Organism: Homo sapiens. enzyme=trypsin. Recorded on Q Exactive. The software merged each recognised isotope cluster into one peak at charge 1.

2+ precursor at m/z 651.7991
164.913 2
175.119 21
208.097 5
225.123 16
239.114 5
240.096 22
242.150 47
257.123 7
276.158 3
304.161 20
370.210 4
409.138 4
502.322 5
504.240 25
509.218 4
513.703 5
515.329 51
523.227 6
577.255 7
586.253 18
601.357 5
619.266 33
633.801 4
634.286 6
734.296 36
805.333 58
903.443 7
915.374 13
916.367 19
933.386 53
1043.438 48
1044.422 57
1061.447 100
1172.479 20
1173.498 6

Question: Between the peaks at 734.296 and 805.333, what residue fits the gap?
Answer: Spacing 71.037 -> alanine (A), residue mass 71.037.

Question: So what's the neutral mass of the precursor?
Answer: That works out to 1301.584 Da: (m/z − 1.00728) × 2.

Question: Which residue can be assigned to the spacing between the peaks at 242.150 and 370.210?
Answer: The two peaks differ by 128.060; this matches glutamine (Q), residue mass 128.059.

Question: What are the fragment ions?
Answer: 175.119 y1 +R, 304.161 y2 +E, 504.240 y4 +AE, 619.266 y5 +D, 734.296 y6 +D, 805.333 y7 +A, 933.386 y8 +Q, 1061.447 y9 +Q, 242.150 b2 +LQ, 370.210 b3 +Q, 915.374 y8-H2O, 916.367 y8-NH3, 1043.438 y9-H2O, 1044.422 y9-NH3, 1172.479 y10-NH3, 586.253 y10-H2O²⁺, 225.123 b2-NH3, 257.123 int QQ

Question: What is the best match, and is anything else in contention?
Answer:
#1 LQQQADDAEER, 99%

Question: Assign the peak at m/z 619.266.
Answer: m/z 619.266 is due to y5, that is, the last 5 residues (DAEER), charge 1+.

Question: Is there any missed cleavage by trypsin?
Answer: No missed sites.